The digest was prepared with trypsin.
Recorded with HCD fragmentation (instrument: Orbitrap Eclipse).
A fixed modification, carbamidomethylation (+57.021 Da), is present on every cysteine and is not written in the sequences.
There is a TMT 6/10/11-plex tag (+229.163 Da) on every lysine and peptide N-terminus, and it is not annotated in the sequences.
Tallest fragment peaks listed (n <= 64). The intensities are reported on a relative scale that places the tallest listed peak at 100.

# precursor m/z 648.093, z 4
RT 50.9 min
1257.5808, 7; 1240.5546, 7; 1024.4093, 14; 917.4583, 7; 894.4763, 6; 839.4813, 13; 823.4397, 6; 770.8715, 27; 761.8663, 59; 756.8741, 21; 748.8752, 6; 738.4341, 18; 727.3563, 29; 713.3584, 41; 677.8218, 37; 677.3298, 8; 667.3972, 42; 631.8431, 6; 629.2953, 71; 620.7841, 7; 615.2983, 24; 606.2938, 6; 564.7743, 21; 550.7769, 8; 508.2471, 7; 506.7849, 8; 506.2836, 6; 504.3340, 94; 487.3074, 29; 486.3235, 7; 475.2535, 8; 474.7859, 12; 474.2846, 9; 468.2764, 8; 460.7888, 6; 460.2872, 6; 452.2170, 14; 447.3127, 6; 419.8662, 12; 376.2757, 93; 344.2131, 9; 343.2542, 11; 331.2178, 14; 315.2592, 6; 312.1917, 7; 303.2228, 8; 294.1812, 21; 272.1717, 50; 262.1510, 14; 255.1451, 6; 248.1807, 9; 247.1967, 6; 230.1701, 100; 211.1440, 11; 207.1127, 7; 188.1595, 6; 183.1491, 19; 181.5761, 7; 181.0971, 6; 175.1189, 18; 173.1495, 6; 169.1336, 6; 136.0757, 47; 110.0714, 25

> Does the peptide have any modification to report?
No.

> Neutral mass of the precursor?
M = (m/z − 1.00728) × 4 = 2588.343 Da.

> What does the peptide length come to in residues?
19 amino acid residues.

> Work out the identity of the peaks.
y1 (376.2757), y2 (504.3340), y3 (667.3972), y4 (738.4341), y5 (839.4813), b1 (331.2178), b2 (468.2764), b8^2+ (564.7743), b9 (1257.5808), b9^2+ (629.2953), b9^3+ (419.8662), b10^2+ (677.8218), b10^3+ (452.2170), b11^2+ (727.3563), b12^2+ (770.8715), y2-18 (486.3235), y2-17 (487.3074), b9-17 (1240.5546), b9-17^2+ (620.7841), b12-18^2+ (761.8663), b15-18^2+ (917.4583), a1 (303.2228), int. PL-28 (183.1491), int. PL (211.1440), int. PLT-18 (294.1812), int. PLT (312.1917), H immonium (110.0714), Y immonium (136.0757), cleaved tag (230.1701)

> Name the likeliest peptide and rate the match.
THGCGRTEEPVSPLTAYQK
Est. probability: 0.99

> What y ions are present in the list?
y1, y2, y3, y4 and y5.

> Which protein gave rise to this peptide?
Ankyrin-3 (Ank3, G5E8K5), residues 1872 to 1890.

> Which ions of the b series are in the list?
b1, b2, b8, b9, b10, b11 and b12.